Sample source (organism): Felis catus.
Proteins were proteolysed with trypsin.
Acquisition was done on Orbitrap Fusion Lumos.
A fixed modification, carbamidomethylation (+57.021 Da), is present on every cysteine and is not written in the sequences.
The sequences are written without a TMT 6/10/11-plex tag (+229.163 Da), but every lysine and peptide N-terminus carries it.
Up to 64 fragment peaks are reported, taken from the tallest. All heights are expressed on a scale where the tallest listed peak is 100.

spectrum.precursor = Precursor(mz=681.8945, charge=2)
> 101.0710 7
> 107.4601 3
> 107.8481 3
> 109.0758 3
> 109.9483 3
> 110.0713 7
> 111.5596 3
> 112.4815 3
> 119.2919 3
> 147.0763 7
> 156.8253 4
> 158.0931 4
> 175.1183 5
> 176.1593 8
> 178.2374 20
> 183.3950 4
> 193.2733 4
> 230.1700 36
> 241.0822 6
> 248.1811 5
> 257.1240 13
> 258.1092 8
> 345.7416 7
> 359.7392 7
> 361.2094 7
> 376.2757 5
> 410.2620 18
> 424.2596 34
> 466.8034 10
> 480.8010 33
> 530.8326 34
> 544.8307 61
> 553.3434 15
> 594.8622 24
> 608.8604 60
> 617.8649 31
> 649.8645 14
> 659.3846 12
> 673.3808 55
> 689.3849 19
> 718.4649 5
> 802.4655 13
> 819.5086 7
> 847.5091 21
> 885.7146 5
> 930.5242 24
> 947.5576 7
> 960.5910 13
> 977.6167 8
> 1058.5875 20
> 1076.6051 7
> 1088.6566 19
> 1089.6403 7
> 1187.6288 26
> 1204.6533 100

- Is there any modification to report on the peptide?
  No, nothing to report.

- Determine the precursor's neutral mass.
  1361.774 Da, which is the difference m/z − 1.00728 multiplied by 2.

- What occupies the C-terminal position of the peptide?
  Q = glutamine.

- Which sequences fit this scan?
  MKELQQQ
Reliability: firm, 99%
Not ruled out: none close

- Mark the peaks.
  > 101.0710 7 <imm(Q)>
> 107.4601 3 <?>
> 107.8481 3 <?>
> 109.0758 3 <?>
> 109.9483 3 <?>
> 110.0713 7 <?>
> 111.5596 3 <?>
> 112.4815 3 <?>
> 119.2919 3 <?>
> 147.0763 7 <y1>
> 156.8253 4 <?>
> 158.0931 4 <?>
> 175.1183 5 <?>
> 176.1593 8 <?>
> 178.2374 20 <?>
> 183.3950 4 <?>
> 193.2733 4 <?>
> 230.1700 36 <cleaved tag>
> 241.0822 6 <?>
> 248.1811 5 <?>
> 257.1240 13 <y2-H2O>
> 258.1092 8 <y2-NH3>
> 345.7416 7 <?>
> 359.7392 7 <?>
> 361.2094 7 <b1>
> 376.2757 5 <?>
> 410.2620 18 <?>
> 424.2596 34 <?>
> 466.8034 10 <?>
> 480.8010 33 <b4 2+>
> 530.8326 34 <?>
> 544.8307 61 <b5 2+>
> 553.3434 15 <?>
> 594.8622 24 <?>
> 608.8604 60 <b6 2+>
> 617.8649 31 <?>
> 649.8645 14 <?>
> 659.3846 12 <?>
> 673.3808 55 <p-NH3 2+>
> 689.3849 19 <?>
> 718.4649 5 <b2>
> 802.4655 13 <?>
> 819.5086 7 <a3>
> 847.5091 21 <b3>
> 885.7146 5 <?>
> 930.5242 24 <?>
> 947.5576 7 <?>
> 960.5910 13 <b4>
> 977.6167 8 <?>
> 1058.5875 20 <?>
> 1076.6051 7 <?>
> 1088.6566 19 <b5>
> 1089.6403 7 <?>
> 1187.6288 26 <?>
> 1204.6533 100 <?>

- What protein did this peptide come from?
  Aconitate hydratase, mitochondrial (ACO2, A0ABI8ADN6), residues 782 to 788.